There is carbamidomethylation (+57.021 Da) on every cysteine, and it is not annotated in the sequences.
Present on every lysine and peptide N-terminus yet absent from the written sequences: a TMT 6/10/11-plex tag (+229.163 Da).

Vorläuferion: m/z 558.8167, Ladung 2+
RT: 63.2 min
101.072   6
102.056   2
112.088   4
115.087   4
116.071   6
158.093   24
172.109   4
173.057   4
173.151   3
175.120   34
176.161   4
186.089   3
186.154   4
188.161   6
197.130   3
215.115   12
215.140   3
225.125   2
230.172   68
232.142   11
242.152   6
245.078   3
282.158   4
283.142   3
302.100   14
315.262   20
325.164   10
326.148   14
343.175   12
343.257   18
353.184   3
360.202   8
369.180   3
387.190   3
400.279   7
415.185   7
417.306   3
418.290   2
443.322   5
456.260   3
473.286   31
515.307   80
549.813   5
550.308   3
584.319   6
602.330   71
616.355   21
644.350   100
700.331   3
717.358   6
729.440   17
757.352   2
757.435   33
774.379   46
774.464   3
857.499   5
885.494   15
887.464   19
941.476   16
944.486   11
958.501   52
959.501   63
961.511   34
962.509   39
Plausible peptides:
- IGDEIQGR (confidence 99%)
Modified residues: only the fixed ones
Molecular formula: C44[13C]4H82N13[15N]O16
Monoisotopic mass: 1115.6138 Da
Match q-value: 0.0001
Protein: Uncharacterized protein (Dhaf_0992, B8FYG5)
Observed mass: 1115.619 Da
Order not shown by the fragments: none
Annotated peaks: 101.072: immonium Q, 102.056: immonium E, 112.088: immonium R-NH3, 158.093: y1-NH3+, 173.057: internal-GD, 175.120: y1+, 186.089: internal-QG, 215.115: y2-NH3+, 230.172: intact tag, 232.142: y2+, 242.152: internal-IQ, 245.078: internal-DE, 302.100: internal-GDE, 315.262: a1+, 343.175: y3-NH3+, 343.257: b1+, 360.202: y3+, 400.279: b2+, 415.185: internal-GDEI, 456.260: y4-NH3+, 473.286: y4+, 515.307: b3+, 549.813: p-H2O++, 550.308: p-NH3++, 584.319: y5-H2O+, 602.330: y5+, 616.355: a4+, 644.350: b4+, 700.331: y6-NH3+, 717.358: y6+, 729.440: a5+, 757.352: y7-NH3+, 757.435: b5+, 774.379: y7+, 857.499: a6+, 885.494: b6+

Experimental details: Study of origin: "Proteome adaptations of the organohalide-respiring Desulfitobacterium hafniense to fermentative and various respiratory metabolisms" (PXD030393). The sample analysed here came from Desulfitobacterium hafniense DCB-2. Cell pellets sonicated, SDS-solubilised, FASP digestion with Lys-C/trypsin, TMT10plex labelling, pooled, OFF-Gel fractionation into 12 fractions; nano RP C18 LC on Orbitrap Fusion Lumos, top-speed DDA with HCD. Recorded for this sample: strain: DCB-2; material: cells; extract: OFF-Gel peptide fraction; fraction: 01. The digesting enzyme was trypsin. Tandem mass spectra were obtained on Orbitrap Fusion Lumos by means of HCD fragmentation.